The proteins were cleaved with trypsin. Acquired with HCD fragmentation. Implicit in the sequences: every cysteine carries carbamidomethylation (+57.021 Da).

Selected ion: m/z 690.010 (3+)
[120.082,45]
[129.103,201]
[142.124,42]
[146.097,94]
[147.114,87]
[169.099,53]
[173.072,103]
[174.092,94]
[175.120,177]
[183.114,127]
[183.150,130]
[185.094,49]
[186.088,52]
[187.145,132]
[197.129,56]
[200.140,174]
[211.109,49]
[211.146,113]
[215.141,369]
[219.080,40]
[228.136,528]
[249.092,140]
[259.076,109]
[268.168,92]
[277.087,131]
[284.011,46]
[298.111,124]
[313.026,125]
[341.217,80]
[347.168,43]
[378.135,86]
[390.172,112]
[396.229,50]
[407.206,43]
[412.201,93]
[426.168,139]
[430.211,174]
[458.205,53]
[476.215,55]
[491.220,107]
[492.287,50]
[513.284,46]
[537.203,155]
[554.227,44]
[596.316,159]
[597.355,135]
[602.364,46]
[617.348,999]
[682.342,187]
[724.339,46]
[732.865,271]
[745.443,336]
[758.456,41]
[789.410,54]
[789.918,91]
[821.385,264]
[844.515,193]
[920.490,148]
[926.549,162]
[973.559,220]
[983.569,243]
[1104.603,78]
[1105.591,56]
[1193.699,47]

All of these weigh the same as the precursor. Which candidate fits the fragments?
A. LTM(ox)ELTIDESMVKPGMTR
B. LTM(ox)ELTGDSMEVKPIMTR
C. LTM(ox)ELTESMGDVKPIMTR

Candidate B: LTM(ox)ELTGDSMEVKPIMTR. Count of matched b and y ions: 7 for A, 13 for B and 10 for C.

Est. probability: 0.99
Ion assignments: y1 175.120, a2 187.145, b2-H2O 197.129, b2 215.141, internal-TM(ox)E 378.135, internal-M(ox)EL 390.172, y3 407.206, b4 491.220, y10++ 596.316, y5 617.348, y12++ 682.342, y13++ 732.865, y6 745.443, y14++ 789.410, y14++ 13C 789.918, y7 844.515, y8 973.559, y9 1104.603